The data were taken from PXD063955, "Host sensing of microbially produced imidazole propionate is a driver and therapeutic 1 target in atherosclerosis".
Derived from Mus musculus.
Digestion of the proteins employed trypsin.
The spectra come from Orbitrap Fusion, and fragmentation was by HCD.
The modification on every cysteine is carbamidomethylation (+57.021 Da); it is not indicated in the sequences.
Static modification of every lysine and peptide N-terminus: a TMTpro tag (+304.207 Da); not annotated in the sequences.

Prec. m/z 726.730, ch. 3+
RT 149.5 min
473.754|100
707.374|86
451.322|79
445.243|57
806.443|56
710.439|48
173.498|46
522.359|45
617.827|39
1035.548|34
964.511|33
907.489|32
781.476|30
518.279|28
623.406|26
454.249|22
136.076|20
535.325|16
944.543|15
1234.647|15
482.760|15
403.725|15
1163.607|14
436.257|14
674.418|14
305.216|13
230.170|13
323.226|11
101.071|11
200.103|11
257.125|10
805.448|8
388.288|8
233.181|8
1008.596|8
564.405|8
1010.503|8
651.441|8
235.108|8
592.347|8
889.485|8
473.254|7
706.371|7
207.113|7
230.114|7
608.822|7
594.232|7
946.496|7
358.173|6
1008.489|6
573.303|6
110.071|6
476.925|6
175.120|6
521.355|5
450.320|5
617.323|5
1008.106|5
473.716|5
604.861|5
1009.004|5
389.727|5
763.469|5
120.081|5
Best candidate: MVGDVTGAQAYASTAK [0.99]
Mods: only the fixed ones
Molecular formula: C82[13C]14H158N20[15N]4O30S
Monoisotopic mass: 2177.1647 Da
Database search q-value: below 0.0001
Protein: Interferon-induced transmembrane protein 3 (Ifitm3, Q9CQW9)
Neutral mass: 2177.168 Da
Peak annotations:
* 707.374 = b4
* 451.322 = y1
* 806.443 = b5
* 710.439 = y4
* 522.359 = y2
* 1035.548 = b8
* 964.511 = b7
* 907.489 = b6
* 781.476 = y5
* 623.406 = y3
* 136.076 = Y immonium
* 535.325 = b2
* 944.543 = y6
* 1234.647 = b10
* 1163.607 = b9
* 436.257 = b1
* 305.216 = whole tag
* 101.071 = Q immonium
* 200.103 = int(AQ)
* 257.125 = int(GAQ)
* 235.108 = int(AY)
* 592.347 = b3
* 889.485 = b6-H2O
* 207.113 = int(AY-CO)
* 230.114 = int(TGA)
* 946.496 = b7-H2O
* 358.173 = int(TGAQ)
* 763.469 = y5-H2O